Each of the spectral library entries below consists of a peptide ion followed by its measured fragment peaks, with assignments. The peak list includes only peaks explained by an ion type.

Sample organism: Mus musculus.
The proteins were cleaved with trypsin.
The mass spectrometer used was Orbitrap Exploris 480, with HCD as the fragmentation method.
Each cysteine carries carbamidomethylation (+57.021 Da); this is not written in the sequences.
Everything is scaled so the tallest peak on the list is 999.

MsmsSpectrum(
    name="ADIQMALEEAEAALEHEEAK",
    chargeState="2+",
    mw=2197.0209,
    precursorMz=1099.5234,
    x=[101.072, 110.072, 129.103, 147.114, 201.125, 218.151, 242.151, 300.156, 331.145, 357.178, 428.216, 444.230, 476.237, 559.257, 613.294, 630.293, 742.339, 743.382, 855.423, 872.422, 926.463, 941.436, 997.500, 1001.462, 1006.497, 1126.545, 1197.582, 1326.624, 1437.667, 1455.669, 1568.756, 1639.794, 1770.840],
    int=[284, 703, 952, 220, 331, 225, 666, 526, 234, 226, 758, 153, 248, 757, 935, 999, 563, 370, 513, 281, 596, 215, 710, 182, 185, 612, 822, 778, 177, 923, 695, 563, 223],
    assignment=["Q immonium", "H immonium", "y1-H2O", "y1", "y2-NH3", "y2", "IQ internal", "b3", "QMA internal", "DIQ internal", "b4", "IQMA internal", "y4", "b5", "y5", "b6", "y6", "b7", "y7", "b8", "y8", "y17-NH3++", "y9", "b9", "y18++", "y10", "y11", "y12", "y13-H2O", "y13", "y14", "y15", "y16"]
)
Assignment confidence: 0.99

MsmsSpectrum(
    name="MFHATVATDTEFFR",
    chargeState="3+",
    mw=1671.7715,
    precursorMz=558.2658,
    x=[102.055, 104.053, 110.072, 120.081, 145.098, 155.082, 173.093, 173.129, 175.120, 189.088, 199.073, 201.124, 209.105, 217.082, 251.122, 305.162, 322.190, 416.175, 469.258, 487.211, 570.250, 580.293, 588.260, 598.299, 669.318, 687.331, 699.348, 758.359, 796.364, 814.377, 897.413, 915.418],
    int=[271, 301, 560, 887, 124, 114, 111, 136, 564, 171, 115, 554, 214, 285, 194, 110, 279, 294, 999, 222, 252, 117, 316, 735, 409, 314, 923, 341, 192, 633, 163, 337],
    assignment=["E immonium", "M immonium", "H immonium", "F immonium", "AT-CO internal", "AT-H2O internal", "AT internal", "TV-CO internal", "y1", "TD-CO internal", "TD-H2O internal", "TV internal", "HA internal", "TD internal", "a2", "y2-NH3", "y2", "b3", "y3", "b4", "b5-H2O", "y4-H2O", "b5", "y4", "b6-H2O", "b6", "y5", "b7", "y6-H2O", "y6", "y7-H2O", "y7"]
)
Assignment confidence: 0.99